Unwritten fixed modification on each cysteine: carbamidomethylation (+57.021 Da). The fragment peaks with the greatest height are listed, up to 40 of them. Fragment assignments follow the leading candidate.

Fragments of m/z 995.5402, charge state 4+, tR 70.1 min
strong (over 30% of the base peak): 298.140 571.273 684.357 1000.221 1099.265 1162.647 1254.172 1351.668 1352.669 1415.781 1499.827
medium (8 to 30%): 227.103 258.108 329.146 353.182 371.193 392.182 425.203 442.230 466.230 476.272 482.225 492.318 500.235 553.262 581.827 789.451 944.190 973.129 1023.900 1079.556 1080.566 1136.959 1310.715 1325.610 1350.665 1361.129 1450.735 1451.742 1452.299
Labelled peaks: {"476.27": "y4+", "1080.57": "y20++", "1254.17": "y23++ +PHI", "1310.72": "y24++ +L", "1415.78": "y26++ +PL", "944.19": "y26+++", "1499.83": "y28++ +PA", "1000.22": "y28+++", "1023.90": "y29+++ +A", "1099.27": "y31+++ +PE", "1136.96": "y32+++ +L", "371.19": "b3+ +ELQ", "500.24": "b4+ +E", "571.27": "b5+ +A", "684.36": "b6+ +L", "353.18": "b3-H2O+", "482.23": "b4-H2O+", "553.26": "b5-H2O+", "227.10": "internal PE", "258.11": "internal QE", "298.14": "internal PEA", "329.15": "internal QEA", "442.23": "internal LQEA", "466.23": "internal PEAPA", "492.32": "internal PAPLL"}
Suggested sequence: ELQEALPEAPAPLLPHITATSLLGTREPDTEVITVEK
Confidence: fairly high, 90%
Alternative assignments: none
Modified residues: none
Theoretical neutral mass: 3978.1201 Da
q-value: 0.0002
Source protein: Bcl-2-like protein 13 (BCL2L13, Q9BXK5)
Organism: Homo sapiens
Precursor neutral mass: 3978.132 Da

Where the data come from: Sample origin: Homo sapiens. Experimental condition: material: frontal cortex; clinical group: Alzheimer disease; extract: sarkosyl-insoluble Tau fraction. Proteolysis was carried out with trypsin. Peptides were fragmented with HCD and the spectra were recorded on Orbitrap Fusion Lumos.